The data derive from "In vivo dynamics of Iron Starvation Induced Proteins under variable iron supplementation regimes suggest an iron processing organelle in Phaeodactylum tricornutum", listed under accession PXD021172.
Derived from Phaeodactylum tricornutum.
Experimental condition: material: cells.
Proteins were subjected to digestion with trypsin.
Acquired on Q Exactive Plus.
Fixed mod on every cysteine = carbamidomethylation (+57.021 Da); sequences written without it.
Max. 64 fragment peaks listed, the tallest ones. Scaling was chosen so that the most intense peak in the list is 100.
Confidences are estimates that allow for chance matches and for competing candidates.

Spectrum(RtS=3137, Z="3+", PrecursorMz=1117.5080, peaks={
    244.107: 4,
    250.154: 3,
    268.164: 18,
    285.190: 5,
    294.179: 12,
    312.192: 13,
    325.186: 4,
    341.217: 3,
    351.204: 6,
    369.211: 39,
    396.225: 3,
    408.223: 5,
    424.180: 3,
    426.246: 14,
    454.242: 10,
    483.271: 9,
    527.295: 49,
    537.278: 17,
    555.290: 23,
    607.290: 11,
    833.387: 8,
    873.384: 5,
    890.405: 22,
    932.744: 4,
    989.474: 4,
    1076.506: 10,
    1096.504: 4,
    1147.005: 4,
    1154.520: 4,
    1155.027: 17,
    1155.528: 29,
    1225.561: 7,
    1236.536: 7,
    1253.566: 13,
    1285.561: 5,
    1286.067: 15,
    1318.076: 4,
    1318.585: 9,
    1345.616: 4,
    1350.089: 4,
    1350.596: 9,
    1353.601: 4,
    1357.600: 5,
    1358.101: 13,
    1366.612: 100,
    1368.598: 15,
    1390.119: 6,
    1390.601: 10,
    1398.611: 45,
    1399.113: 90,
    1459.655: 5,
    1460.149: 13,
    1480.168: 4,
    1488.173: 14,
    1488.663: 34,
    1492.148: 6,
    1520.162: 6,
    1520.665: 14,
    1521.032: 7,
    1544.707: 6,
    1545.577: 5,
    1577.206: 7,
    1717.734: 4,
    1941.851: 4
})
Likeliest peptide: TPLGWPEGGM(+15.99)PNRPQGPYYCSVGPENNFGR (confidence 90%)
Theoretical neutral mass: 3349.5033 Da
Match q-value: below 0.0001
Protein's organism: Phaeodactylum tricornutum
Order not fixed by the main ion series: T1-L3, G8-M10, P11-N12, P14-Y19, P24-E25, N26-R30
Peak identities: [(1366.612, "y25-CH4SO 2+"), (1399.113, "y25 2+ 13C"), (527.295, "a5"), (1398.611, "y25 2+"), (369.211, "b4"), (1155.528, "y20 2+ 13C"), (555.290, "b5"), (890.405, "y8"), (268.164, "internal-PLG"), (1155.027, "y20 2+"), (537.278, "b5-H2O"), (1286.067, "y23 2+ 13C"), (1520.665, "y27 2+ 13C"), (1253.566, "b12"), (312.192, "b3"), (294.179, "b3-H2O"), (607.290, "y5"), (454.242, "internal-PLGW"), (1076.506, "y10"), (1318.585, "y24-CH4SO 2+ 13C"), (1350.596, "y24 2+ 13C"), (833.387, "y7"), (1225.561, "a12"), (1236.536, "y11"), (1520.162, "y27 2+"), (351.204, "b4-H2O"), (1285.561, "y23 2+"), (873.384, "y8-NH3"), (989.474, "y9"), (1318.076, "y24-CH4SO 2+"), (1350.089, "y24 2+"), (1941.851, "y17"), (341.217, "a4")]